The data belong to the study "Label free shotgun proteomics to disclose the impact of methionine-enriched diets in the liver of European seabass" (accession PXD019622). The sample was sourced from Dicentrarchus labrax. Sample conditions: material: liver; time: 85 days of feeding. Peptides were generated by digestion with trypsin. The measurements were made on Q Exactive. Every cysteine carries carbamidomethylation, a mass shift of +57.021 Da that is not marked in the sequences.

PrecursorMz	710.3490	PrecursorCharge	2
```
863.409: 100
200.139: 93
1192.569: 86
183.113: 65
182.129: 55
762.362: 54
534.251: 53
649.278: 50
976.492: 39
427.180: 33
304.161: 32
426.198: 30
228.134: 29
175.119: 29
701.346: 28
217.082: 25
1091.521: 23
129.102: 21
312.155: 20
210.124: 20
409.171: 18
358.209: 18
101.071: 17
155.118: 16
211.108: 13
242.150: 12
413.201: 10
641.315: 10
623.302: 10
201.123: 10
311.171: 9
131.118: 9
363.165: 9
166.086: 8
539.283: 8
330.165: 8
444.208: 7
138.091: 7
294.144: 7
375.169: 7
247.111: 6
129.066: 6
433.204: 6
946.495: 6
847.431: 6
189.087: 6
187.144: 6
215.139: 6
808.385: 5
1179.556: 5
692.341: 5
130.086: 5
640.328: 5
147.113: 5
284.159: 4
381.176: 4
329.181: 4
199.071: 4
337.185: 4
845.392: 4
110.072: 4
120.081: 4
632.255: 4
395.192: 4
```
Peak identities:
m/z 175.119: y1 +R
m/z 304.161: y2 +E
m/z 433.204: y3 +E
m/z 534.251: y4 +T
m/z 649.278: y5 +D
m/z 762.362: y6 +I
m/z 863.409: y7 +T
m/z 976.492: y8 +L
m/z 1091.521: y9 +D
m/z 1192.569: y10 +T
m/z 228.134: b2 +QV
m/z 329.181: b3 +T
m/z 444.208: b4 +D
m/z 632.255: y5-NH3
m/z 845.392: y7-H2O
m/z 210.124: b2-H2O
m/z 211.108: b2-NH3
m/z 311.171: b3-H2O
m/z 312.155: b3-NH3
m/z 426.198: b4-H2O
m/z 427.180: b4-NH3
m/z 539.283: b5-H2O
m/z 640.328: b6-H2O
m/z 641.315: b6-NH3
m/z 101.071: a1
m/z 200.139: a2
m/z 701.346: p-H2O++
m/z 183.113: int. VT-H2O
m/z 187.144: int. LT-CO
m/z 189.087: int. TD-CO
m/z 199.071: int. TD-H2O
m/z 201.123: int. VT
m/z 215.139: int. LT
m/z 217.082: int. TD
m/z 330.165: int. TDL
Candidate: QVTDLTIDTEER (prob. 99%)
Modifications: none
Error: -3.8 ppm
Explained intensity: 77%
Bond coverage: 10 of 11
Residues the ladder does not order: Q1-V2